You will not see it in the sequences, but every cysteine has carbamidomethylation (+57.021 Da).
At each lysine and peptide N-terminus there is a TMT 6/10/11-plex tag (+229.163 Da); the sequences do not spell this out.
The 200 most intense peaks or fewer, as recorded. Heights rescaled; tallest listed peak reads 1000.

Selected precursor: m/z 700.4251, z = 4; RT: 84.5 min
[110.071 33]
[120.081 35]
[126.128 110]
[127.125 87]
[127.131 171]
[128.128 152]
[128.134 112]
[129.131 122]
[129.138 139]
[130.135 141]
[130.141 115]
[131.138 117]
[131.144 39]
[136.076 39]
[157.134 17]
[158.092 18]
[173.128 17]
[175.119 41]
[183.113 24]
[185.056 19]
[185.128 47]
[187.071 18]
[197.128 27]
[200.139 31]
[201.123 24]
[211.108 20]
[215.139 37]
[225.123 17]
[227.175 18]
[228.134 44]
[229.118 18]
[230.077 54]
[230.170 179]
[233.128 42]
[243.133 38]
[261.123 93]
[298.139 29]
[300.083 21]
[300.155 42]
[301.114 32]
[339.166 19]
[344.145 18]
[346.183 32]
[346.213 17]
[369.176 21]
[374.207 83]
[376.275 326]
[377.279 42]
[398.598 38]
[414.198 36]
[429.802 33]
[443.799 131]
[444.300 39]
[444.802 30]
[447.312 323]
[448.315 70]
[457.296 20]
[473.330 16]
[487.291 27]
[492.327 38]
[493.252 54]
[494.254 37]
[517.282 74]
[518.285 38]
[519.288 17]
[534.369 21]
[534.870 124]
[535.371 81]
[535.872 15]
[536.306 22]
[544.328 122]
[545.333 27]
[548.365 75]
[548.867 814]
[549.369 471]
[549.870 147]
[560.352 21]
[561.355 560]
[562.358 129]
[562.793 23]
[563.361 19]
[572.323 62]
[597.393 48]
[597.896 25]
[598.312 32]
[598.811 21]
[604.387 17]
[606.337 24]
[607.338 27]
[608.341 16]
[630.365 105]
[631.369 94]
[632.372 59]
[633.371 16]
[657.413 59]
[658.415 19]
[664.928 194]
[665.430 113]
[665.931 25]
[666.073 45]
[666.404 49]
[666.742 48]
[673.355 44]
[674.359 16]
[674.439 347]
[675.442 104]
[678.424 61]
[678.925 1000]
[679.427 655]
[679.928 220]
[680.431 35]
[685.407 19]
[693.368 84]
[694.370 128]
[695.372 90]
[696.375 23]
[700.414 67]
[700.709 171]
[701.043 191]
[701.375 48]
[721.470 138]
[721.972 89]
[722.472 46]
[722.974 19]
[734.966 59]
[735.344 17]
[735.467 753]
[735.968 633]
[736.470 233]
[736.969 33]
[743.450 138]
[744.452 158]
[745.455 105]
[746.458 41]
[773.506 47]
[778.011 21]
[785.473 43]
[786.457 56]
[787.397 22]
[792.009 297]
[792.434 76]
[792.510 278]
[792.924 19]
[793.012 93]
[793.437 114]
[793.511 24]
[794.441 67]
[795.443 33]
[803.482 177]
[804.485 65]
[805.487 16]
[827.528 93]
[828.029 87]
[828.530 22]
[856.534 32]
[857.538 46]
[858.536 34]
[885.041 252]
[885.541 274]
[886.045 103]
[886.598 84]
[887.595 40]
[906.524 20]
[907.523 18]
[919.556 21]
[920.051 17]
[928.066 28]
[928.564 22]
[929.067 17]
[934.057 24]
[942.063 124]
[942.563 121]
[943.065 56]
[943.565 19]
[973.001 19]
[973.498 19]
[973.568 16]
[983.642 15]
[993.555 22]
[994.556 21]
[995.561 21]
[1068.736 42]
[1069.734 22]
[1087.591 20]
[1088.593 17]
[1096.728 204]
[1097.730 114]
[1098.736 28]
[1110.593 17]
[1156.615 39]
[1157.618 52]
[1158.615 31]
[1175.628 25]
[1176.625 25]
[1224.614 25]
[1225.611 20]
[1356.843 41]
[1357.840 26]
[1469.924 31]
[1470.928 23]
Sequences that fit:
#1 WKLPIPYILADNLELNAK, very high, 98%
Molecular formula: C125[13C]12H219N26[15N]3O32
Precursor mass error: -0.1 ppm
Explained intensity: 72%
Bond coverage: 16 of 17
Neutral mass: 2797.671 Da
Fragment matches:
mz,ion
678.925,b7 2+
548.867,b5 2+
735.467,b8 2+
679.427,b7 2+ isotope
735.968,b8 2+ isotope
561.355,y3
549.369,b5 2+ isotope
674.439,y4
376.275,y1
447.312,y2
792.009,b9 2+
792.510,b9 2+ isotope
885.541,b11 2+ isotope
885.041,b11 2+
736.470,b8 2+ 2nd isotope
679.928,b7 2+ 2nd isotope
1096.728,b5
230.170,intact tag
803.482,y5
127.131,reporter
128.128,reporter
549.870,b5 2+ 2nd isotope
130.135,reporter
129.138,reporter
443.799,b3 2+
562.358,y3 isotope
942.063,b12 2+
129.131,reporter
544.328,y3-NH3
942.563,b12 2+ isotope
131.138,reporter
130.141,reporter
1097.730,b5 isotope
128.134,reporter
126.128,reporter
675.442,y4 isotope
886.045,b11 2+ 2nd isotope
827.528,b10 2+
793.012,b9 2+ 2nd isotope
261.123,internal-PY
127.125,reporter
828.029,b10 2+ isotope
886.598,b3
374.207,internal-IPY
448.315,y2 isotope
804.485,y5 isotope
657.413,y4-NH3
786.457,y5-NH3
943.065,b12 2+ 2nd isotope
230.077,internal-DN
597.393,b6 2+
773.506,b2
185.128,internal-LA
673.355,internal-PYILAD
228.134,internal-NL
785.473,y5-H2O
377.279,y1 isotope
233.128,internal-PY-CO
300.155,internal-LAD
1068.736,a5
1356.843,b7
887.595,b3 isotope
136.076,Y immonium
444.300,b3 2+ isotope
131.144,reporter
243.133,internal-LE
492.327,b4 2+
215.139,internal-LE-CO
414.198,internal-LADN
680.431,b7 2+ 3rd isotope
736.969,b8 2+ 3rd isotope
301.114,internal-ADN
1469.924,b8
200.139,internal-NL-CO
444.802,b3 2+ 2nd isotope
1098.736,b5 2nd isotope
487.291,internal-IPYI
545.333,y3-NH3 isotope
1357.840,b7 isotope
597.896,b6 2+ isotope
793.511,b9 2+ 3rd isotope
1470.928,b8 isotope
828.530,b10 2+ 2nd isotope
1069.734,a5 isotope
658.415,y4-NH3 isotope
943.565,b12 2+ 3rd isotope
563.361,y3 2nd isotope
227.175,internal-IL
187.071,internal-AD
157.134,internal-LA-CO
225.123,internal-LE-H2O
805.487,y5 2nd isotope
674.359,internal-PYILAD isotope
983.642,b4

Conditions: The analysed material came from Mus musculus. Conditions of this sample: strain: C57BL/6N; sex: male and female mixed in TMT set. Digestion protease: trypsin. MS/MS on Orbitrap Exploris 240, fragmentation by HCD.